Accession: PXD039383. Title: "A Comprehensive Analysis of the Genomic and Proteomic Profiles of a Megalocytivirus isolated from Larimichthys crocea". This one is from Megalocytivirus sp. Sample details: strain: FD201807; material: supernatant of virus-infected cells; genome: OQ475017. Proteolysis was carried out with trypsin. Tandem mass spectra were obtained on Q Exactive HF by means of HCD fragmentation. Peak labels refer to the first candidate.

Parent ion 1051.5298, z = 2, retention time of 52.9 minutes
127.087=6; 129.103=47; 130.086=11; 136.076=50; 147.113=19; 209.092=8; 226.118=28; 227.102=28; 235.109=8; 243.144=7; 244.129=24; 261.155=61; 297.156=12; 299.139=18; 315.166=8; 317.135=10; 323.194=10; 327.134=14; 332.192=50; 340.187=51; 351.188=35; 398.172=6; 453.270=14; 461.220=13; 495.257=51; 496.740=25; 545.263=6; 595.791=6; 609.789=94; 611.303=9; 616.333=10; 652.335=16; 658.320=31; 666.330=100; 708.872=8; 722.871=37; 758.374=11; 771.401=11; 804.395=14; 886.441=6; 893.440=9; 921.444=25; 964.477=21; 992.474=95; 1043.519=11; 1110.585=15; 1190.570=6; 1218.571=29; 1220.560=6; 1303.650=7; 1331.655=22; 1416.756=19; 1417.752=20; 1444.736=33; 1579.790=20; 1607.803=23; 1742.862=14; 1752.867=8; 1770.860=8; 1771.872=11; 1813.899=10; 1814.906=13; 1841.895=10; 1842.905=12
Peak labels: [(129.103, "y(1)-18"), (130.086, "y(1)-17"), (136.076, "imm(Y)"), (147.113, "y(1)"), (209.092, "internal-PE-18"), (227.102, "internal-PE"), (235.109, "internal-YA"), (243.144, "y(2)-18"), (244.129, "y(2)-17"), (261.155, "y(2)"), (299.139, "internal-YY-28"), (315.166, "y(3)-17"), (323.194, "a(2)"), (327.134, "internal-YY"), (332.192, "y(3)"), (340.187, "internal-PEL"), (351.188, "b(2)"), (398.172, "internal-YYA"), (453.270, "internal-PELL"), (495.257, "y(4)"), (545.263, "b(8)^2"), (609.789, "b(9)^2"), (611.303, "b(4)"), (616.333, "internal-PELLY"), (658.320, "y(5)"), (666.330, "b(10)^2"), (722.871, "b(11)^2"), (758.374, "b(5)"), (771.401, "y(6)"), (804.395, "b(12)^2"), (893.440, "a(6)"), (921.444, "b(6)"), (964.477, "y(15)-18^2"), (992.474, "b(7)"), (1110.585, "y(9)"), (1190.570, "a(9)"), (1218.571, "b(9)"), (1303.650, "a(10)"), (1331.655, "b(10)"), (1444.736, "b(11)"), (1607.803, "b(12)"), (1742.862, "a(13)"), (1752.867, "b(13)-18"), (1770.860, "b(13)"), (1771.872, "b(13) isotope"), (1813.899, "a(14)"), (1814.906, "a(14) isotope"), (1841.895, "b(14)"), (1842.905, "b(14) isotope")]
Assignment: RH[Carbamidomethyl]PYFYAPELLYYANK
Chance of being right: 70%
Next best: something else - 30%
Observed mass: 2101.045 Da